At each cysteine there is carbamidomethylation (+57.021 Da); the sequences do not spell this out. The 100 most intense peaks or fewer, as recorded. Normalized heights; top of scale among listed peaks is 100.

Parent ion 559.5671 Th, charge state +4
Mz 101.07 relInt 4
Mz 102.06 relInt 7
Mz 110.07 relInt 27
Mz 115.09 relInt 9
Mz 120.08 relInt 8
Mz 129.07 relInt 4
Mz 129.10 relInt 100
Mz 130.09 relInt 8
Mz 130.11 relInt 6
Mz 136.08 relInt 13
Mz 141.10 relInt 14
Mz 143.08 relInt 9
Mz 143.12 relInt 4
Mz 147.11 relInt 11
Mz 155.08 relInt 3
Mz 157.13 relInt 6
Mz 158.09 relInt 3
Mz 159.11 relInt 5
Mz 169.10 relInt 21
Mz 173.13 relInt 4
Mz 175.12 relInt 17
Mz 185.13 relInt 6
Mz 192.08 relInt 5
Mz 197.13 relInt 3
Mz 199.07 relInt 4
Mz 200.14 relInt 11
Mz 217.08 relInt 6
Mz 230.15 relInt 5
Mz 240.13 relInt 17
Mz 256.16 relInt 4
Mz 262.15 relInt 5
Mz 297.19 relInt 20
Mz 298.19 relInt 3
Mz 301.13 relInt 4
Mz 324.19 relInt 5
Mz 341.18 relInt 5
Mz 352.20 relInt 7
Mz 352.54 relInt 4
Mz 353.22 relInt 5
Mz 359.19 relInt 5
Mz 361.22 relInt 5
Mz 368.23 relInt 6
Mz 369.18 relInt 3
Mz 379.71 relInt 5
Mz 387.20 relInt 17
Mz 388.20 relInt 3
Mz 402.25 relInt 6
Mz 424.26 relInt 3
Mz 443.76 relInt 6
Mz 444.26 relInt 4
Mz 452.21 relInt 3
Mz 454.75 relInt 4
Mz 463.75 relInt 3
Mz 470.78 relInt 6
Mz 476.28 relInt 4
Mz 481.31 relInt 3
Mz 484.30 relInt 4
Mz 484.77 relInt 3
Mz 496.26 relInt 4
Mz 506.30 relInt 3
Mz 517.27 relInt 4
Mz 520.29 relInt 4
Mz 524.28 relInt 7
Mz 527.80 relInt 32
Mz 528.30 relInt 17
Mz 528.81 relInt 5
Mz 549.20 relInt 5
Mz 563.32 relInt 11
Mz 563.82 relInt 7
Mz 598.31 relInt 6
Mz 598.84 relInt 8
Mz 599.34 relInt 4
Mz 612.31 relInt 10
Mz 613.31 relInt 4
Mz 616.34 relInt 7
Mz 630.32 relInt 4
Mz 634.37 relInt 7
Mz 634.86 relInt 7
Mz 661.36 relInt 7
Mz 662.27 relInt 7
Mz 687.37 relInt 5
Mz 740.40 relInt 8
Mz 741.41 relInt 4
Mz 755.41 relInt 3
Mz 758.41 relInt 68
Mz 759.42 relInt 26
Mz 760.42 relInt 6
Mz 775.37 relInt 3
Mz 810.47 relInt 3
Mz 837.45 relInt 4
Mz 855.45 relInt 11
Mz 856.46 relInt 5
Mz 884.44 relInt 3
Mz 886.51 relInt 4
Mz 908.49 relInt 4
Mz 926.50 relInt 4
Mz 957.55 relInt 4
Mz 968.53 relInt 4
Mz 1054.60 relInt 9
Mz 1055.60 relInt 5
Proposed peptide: TN(+0.98)GLTKPAALAAAPAKPGGAGGSKK (secure, 99%)
PTMs: deamidation on N2 | Monoisotopic mass: 2234.2383 Da | Bond coverage: 13 of 24 | Protein match: Cullin-4A (CUL4A, Q13619) | Location: 18-42 | Protein's organism: Homo sapiens | Observed mass: 2234.239 Da | Residues whose order the peaks leave open: T1-N2, G3-K6, P7-A9, G18-A20, G21-K24
Fragment annotation: 147.11 -> y1; 476.28 -> y5; 661.36 -> y8; 758.41 -> y9; 379.71 -> y9(2+); 886.51 -> y10; 443.76 -> y10(2+); 957.55 -> y11; 1054.60 -> y12; 527.80 -> y12(2+); 352.20 -> y12(3+); 563.32 -> y13(2+); 598.84 -> y14(2+); 634.37 -> y15(2+); 810.47 -> y19(2+); 217.08 -> b2; 616.34 -> b6; 855.45 -> b9; 968.53 -> b10; 484.77 -> b10(2+); 520.29 -> b11(2+); 129.10 -> y1-H2O; 130.09 -> y1-NH3; 740.40 -> y9-H2O; 199.07 -> b2-H2O; 369.18 -> b4-H2O; 598.31 -> b6-H2O; 837.45 -> b9-H2O; 240.13 -> int. PAA; 256.16 -> int. AAL; 297.19 -> int. KPA; 353.22 -> int. PAAL; 368.23 -> int. KPAA; 424.26 -> int. PAALA; 130.11 -> y1-H2O isotope; 298.19 -> int. KPA isotope; 352.54 -> y12(3+) isotope; 444.26 -> y10(2+) isotope; 528.30 -> y12(2+) isotope; 528.81 -> y12(2+) 2nd isotope; 563.82 -> y13(2+) isotope; 599.34 -> y14(2+) isotope; 634.86 -> y15(2+) isotope; 741.41 -> y9-H2O isotope; 759.42 -> y9 isotope; 760.42 -> y9 2nd isotope; 856.46 -> b9 isotope; 1055.60 -> y12 isotope

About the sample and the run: Sampled organism(s): Homo sapiens. Cultured ZR-75-1 cells fractionated into cytoplasmic fraction, proteins digested with trypsin, label-free LC-MS/MS on a Q Exactive; duplicate injections per sample. Sample details: strain: ZR-75-1; material: cultured breast cancer cells; health: breast carcinoma cell line; method: label-free LC-MS/MS, Q Exactive. Proteins were proteolysed with trypsin. Fragmentation | HCD.